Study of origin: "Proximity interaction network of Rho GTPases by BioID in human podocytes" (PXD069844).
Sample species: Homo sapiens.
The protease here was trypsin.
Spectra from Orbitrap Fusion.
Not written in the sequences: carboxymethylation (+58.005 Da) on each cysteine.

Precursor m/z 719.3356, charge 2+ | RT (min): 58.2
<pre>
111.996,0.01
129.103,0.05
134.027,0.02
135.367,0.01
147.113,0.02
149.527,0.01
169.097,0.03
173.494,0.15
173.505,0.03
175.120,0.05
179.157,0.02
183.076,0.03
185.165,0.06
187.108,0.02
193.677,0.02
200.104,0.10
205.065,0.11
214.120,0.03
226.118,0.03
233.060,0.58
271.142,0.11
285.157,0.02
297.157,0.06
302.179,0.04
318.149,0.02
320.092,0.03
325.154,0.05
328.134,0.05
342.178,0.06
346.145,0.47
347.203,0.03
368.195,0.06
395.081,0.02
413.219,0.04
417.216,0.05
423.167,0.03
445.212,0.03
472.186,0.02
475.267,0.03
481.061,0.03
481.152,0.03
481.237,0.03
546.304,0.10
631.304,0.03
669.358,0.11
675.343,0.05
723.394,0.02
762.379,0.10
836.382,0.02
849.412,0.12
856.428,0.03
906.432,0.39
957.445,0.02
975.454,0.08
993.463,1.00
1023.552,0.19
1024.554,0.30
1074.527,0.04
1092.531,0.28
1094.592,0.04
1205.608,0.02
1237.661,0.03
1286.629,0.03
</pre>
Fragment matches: 175.120 = y1 +R; 347.203 = y3 +TA; 475.267 = y4 +Q; 546.304 = y5 +A; 675.343 = y6 +E; 762.379 = y7 +S; 849.412 = y8 +S; 906.432 = y9 +G; 993.463 = y10 +S; 1092.531 = y11 +V; 1205.608 = y12 +L; 233.060 = b2 +CA; 346.145 = b3 +L; 445.212 = b4 +V; 975.454 = y10-H2O; 1074.527 = y11-H2O; 328.134 = b3-H2O; 134.027 = a1; 205.065 = a2; 318.149 = a3; 417.216 = a4; 169.097 = internal VS-H2O; 187.108 = internal VS; 200.104 = internal AQ
Ranking: {"CALVSGSSEAQTAR": 0.99}
Theoretical neutral mass: 1436.6566 Da
Matched intensity: 66%
Backbone bonds with an ion: 11 of 13
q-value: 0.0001
Measured neutral mass: 1436.657 Da